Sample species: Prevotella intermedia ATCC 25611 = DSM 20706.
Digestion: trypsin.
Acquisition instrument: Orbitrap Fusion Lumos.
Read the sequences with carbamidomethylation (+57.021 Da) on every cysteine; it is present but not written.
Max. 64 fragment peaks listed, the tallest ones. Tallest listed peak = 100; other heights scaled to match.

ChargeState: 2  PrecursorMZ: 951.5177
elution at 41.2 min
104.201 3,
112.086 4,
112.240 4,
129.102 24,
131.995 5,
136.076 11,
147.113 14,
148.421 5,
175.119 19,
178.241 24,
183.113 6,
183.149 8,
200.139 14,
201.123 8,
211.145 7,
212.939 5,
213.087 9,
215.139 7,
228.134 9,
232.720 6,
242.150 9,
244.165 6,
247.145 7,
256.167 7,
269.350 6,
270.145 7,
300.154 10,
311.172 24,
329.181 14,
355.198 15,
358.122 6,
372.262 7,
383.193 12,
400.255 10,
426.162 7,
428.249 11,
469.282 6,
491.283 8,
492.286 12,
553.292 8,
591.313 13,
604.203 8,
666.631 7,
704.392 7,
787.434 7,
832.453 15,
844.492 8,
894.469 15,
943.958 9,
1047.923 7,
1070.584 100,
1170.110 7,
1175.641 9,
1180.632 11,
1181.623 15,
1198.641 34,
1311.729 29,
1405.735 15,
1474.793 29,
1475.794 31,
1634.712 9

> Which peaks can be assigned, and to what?
imm. R-NH3 at 112.09 | imm. Y at 136.08 | y1 at 175.12 | b2-NH3 at 183.11 | b2 at 200.14 | int(SL) at 201.12 | int(LQ) at 242.15 | int(AEV) at 300.15 | b3-H2O at 311.17 | b3 at 329.18 | a4 at 400.26 | b4 at 428.25 | b5 at 591.31 | b6 at 704.39 | y14^2+ at 787.43 | b7 at 832.45 | y8 at 844.49 | y10 at 1070.58 | y11-H2O at 1180.63 | y11-NH3 at 1181.62 | y11 at 1198.64 | y12 at 1311.73 | y13 at 1474.79 | y13 iso1 at 1475.79

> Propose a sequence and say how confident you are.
{"KAEVYLQPEEVSLAIGR": 0.99}

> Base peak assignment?
m/z: 1070.584 | Ion: y10 | Description: the last 10 residues (PEEVSLAIGR), charge 1+

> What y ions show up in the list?
y1, y8, y10, y11, y12, y13 and y14.

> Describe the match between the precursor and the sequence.
The deviation from the calculated m/z of 951.5202 is -2.6 ppm.